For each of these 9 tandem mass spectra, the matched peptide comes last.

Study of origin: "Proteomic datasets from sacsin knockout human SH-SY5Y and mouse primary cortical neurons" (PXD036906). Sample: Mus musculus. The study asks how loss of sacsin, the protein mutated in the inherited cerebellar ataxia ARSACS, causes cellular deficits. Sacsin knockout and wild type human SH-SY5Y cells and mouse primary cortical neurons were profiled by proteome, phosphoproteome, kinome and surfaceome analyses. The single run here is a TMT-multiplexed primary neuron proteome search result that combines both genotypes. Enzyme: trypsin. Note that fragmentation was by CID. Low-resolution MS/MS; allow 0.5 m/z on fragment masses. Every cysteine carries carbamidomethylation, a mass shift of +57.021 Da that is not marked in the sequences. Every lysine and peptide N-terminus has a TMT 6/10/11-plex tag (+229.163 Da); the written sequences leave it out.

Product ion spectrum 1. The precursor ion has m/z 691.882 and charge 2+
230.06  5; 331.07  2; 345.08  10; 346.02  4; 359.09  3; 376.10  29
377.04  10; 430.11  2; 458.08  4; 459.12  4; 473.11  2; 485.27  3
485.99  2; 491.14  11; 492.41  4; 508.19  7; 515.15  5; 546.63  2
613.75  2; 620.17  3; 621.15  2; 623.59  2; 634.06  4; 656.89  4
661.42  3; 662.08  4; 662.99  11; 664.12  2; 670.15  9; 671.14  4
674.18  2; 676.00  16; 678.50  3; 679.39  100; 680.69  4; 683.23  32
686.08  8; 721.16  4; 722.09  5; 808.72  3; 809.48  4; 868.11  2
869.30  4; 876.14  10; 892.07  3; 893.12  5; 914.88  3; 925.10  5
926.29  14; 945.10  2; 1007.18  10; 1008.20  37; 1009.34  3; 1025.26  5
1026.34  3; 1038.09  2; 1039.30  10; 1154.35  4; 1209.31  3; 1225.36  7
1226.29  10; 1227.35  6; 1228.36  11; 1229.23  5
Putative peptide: DLGFTEDK
P(correct): 99%
Species: Mus musculus
Interpreted peaks: 376.10 y1, 491.14 y2, 620.17 y3, 721.16 y4, 345.08 b1, 458.08 b2, 515.15 b3, 662.08 b4, 1007.18 b7, 359.09 y1-NH3, 473.11 y2-H2O, 430.11 a2, 377.04 y1 isotope

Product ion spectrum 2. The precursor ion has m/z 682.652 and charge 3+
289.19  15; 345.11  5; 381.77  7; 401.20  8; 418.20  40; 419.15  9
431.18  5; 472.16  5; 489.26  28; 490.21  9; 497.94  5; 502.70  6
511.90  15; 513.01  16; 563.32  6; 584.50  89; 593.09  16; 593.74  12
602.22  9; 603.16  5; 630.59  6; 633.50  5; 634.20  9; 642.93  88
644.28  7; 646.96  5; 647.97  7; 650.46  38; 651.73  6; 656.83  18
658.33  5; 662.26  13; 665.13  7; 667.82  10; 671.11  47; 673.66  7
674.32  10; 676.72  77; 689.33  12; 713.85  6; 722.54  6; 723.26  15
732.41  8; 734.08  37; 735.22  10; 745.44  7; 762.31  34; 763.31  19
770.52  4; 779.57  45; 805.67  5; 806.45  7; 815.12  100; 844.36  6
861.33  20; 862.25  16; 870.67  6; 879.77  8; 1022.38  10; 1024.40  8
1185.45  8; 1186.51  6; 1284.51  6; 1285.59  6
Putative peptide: AMSTDEGTYVCIAENR
P(correct): 99%
Species: Mus musculus
Interpreted peaks: 289.19 y2, 418.20 y3, 489.26 y4, 602.22 y5, 762.31 y6, 381.77 y6++, 861.33 y7, 431.18 y7++, 1024.40 y8, 513.01 y8++, 563.32 y9++, 1022.38 b8, 511.90 b8++, 1185.45 b9, 593.09 b9++, 1284.51 b10, 642.93 b10++, 723.26 b11++, 779.57 b12++, 815.12 b13++, 401.20 y3-NH3, 472.16 y4-NH3, 844.36 y7-NH3, 502.70 b8-H2O++, 584.50 b9-H2O++, 770.52 b12-H2O++, 676.72 precursor-H2O+++, 419.15 y3 isotope, 490.21 y4 isotope, 763.31 y6 isotope, 1186.51 b9 isotope, 1285.59 b10 isotope

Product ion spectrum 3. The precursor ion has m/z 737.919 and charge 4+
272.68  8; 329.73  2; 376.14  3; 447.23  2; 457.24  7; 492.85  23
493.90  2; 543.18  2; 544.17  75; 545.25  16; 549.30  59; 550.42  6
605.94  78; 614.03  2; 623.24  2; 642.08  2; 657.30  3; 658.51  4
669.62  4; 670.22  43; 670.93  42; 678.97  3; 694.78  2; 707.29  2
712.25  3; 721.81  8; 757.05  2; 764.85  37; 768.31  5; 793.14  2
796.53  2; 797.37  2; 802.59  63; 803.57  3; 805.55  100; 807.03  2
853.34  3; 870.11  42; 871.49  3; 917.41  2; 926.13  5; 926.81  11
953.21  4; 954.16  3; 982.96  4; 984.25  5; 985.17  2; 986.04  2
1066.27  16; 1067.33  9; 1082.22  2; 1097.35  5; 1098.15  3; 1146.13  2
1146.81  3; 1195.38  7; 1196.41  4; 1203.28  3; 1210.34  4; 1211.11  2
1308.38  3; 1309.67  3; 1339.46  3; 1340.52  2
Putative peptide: EVLAEAAAILEPVGLQEEAELPAK
P(correct): 99%
Species: Mus musculus
Interpreted peaks: 376.14 y1, 447.23 y2, 544.17 y3, 657.30 y4, 805.55 y13++, 870.11 y14++, 926.81 y15++, 982.96 y16++, 984.25 b8, 492.85 b8++, 549.30 b9++, 1210.34 b10, 605.94 b10++, 670.22 b11++, 853.34 b15++, 543.18 a3, 545.25 y3 isotope, 985.17 b8 isotope

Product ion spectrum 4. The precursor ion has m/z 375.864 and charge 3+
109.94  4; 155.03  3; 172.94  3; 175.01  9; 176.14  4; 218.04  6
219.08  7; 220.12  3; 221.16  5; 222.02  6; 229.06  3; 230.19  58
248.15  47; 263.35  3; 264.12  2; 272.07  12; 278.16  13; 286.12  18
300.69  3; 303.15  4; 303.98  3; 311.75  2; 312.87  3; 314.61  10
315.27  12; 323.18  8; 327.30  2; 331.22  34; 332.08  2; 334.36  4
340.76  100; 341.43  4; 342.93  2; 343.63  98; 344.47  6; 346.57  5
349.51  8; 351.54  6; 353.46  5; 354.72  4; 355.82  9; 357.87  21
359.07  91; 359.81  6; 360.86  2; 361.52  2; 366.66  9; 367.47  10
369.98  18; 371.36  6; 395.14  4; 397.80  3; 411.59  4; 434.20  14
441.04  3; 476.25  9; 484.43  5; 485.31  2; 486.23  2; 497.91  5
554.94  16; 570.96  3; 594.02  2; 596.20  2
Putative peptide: GFHGGHER
P(correct): 90%
Interpreted peaks: 175.01 y1, 441.04 y3, 278.16 y5++, 434.20 b2, 314.61 b4++, 343.63 b5++, 476.25 b7++, 286.12 b3++ or y2-H2O, 369.98 precursor-H2O+++, 109.94 imm(H)

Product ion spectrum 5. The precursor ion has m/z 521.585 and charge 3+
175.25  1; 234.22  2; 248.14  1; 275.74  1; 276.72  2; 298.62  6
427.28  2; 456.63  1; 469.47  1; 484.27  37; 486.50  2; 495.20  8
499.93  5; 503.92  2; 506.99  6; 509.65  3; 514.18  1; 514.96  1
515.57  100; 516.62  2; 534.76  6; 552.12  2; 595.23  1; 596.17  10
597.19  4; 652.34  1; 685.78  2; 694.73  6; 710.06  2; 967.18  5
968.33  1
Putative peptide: QHTPCLFCDR
P(correct): 98%
Species: Mus musculus
Interpreted peaks: 967.18 y7, 484.27 y7++, 534.76 y8++, 495.20 b2, 596.17 b3, 298.62 b3++, 694.73 b9++, 685.78 b9-H2O++, 515.57 precursor-H2O+++, 968.33 y7 isotope

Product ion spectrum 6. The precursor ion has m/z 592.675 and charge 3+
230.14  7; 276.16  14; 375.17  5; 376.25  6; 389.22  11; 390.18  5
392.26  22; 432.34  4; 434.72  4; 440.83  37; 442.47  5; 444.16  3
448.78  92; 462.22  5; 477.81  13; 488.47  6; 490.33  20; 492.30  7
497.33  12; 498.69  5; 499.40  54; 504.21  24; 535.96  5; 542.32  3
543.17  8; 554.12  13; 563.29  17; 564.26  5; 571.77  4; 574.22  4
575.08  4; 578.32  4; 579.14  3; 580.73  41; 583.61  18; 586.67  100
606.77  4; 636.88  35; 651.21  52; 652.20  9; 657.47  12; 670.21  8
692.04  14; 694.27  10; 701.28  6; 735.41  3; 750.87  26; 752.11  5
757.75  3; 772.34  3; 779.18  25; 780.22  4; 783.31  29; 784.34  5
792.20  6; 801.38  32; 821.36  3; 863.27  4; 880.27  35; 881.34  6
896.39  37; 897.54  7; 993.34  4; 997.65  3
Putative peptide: TLPELITQFDLTR
P(correct): 99%
Species: Mus musculus
Interpreted peaks: 276.16 y2, 389.22 y3, 504.21 y4, 651.21 y5, 779.18 y6, 880.27 y7, 440.83 y7++, 993.34 y8, 497.33 y8++, 444.16 b2, 670.21 b4, 783.31 b5, 392.26 b5++, 896.39 b6, 448.78 b6++, 997.65 b7, 499.40 b7++, 563.29 b8++, 636.88 b9++, 694.27 b10++, 750.87 b11++, 801.38 b12++, 490.33 b7-H2O++, 554.12 y9++ or b8-H2O++, 586.67 precursor-H2O+++, 780.22 y6 isotope, 784.34 b5 isotope, 881.34 y7 isotope, 897.54 b6 isotope

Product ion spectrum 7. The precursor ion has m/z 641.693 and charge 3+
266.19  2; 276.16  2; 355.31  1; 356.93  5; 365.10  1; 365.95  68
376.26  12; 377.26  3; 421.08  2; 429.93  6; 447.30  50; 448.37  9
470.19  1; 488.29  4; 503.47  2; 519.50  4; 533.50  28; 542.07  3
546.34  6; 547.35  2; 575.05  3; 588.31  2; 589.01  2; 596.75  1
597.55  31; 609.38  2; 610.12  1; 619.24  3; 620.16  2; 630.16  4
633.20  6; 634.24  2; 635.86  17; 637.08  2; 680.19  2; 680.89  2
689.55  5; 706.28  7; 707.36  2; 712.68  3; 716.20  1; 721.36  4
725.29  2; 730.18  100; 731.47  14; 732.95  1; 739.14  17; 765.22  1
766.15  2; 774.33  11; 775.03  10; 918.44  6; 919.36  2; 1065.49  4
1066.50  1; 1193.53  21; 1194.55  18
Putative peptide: FLESPDFQPSVAK
P(correct): 99%
Species: Mus musculus
Interpreted peaks: 376.26 y1, 447.30 y2, 546.34 y3, 365.95 y5++, 429.93 y6++, 503.47 y7++, 619.24 b3, 706.28 b4, 918.44 b6, 1065.49 b7, 533.50 b7++, 1193.53 b8, 597.55 b8++, 739.14 b11++, 588.31 b8-H2O++, 730.18 b11-H2O++ or y5, 774.33 b12++ or y12++, 635.86 precursor-H2O+++, 448.37 y2 isotope, 547.35 y3 isotope, 620.16 b3 isotope, 707.36 b4 isotope, 919.36 b6 isotope, 1066.50 b7 isotope, 1194.55 b8 isotope

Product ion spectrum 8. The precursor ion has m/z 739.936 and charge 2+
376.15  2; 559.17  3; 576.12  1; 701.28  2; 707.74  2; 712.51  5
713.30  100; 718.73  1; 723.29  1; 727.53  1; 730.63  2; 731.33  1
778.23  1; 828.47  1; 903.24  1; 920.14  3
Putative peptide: TLQEMASLK
P(correct): 90%
Species: Mus musculus
Interpreted peaks: 559.17 y3-NH3, 730.63 precursor-H2O++

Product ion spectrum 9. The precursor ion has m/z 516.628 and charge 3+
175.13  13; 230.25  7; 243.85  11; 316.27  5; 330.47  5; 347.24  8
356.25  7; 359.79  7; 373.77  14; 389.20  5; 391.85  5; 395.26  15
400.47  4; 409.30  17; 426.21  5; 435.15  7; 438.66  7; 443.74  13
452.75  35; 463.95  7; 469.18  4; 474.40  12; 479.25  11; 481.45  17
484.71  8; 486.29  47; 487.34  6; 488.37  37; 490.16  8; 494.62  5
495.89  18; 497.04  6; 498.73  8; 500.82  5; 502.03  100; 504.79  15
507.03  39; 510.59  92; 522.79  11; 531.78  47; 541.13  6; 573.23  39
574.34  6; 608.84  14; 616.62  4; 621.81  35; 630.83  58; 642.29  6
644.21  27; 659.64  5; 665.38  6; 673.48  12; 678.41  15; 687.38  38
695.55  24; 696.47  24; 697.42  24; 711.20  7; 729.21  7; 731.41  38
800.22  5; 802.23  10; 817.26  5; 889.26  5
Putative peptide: RTATSASASPTLR
P(correct): 99%
Species: Mus musculus
Interpreted peaks: 175.13 y1, 389.20 y3, 486.29 y4, 243.85 y4++, 573.23 y5, 644.21 y6, 731.41 y7, 802.23 y8, 495.89 y10++, 373.77 b5++, 409.30 b6++, 452.75 b7++, 488.37 b8++, 630.83 b11++, 687.38 b12++, 642.29 b4-NH3, 443.74 b7-H2O++, 479.25 b8-H2O++, 621.81 b11-H2O++, 678.41 b12-H2O++, 531.78 b9++ or y11++, 510.59 precursor-H2O+++, 574.34 y5 isotope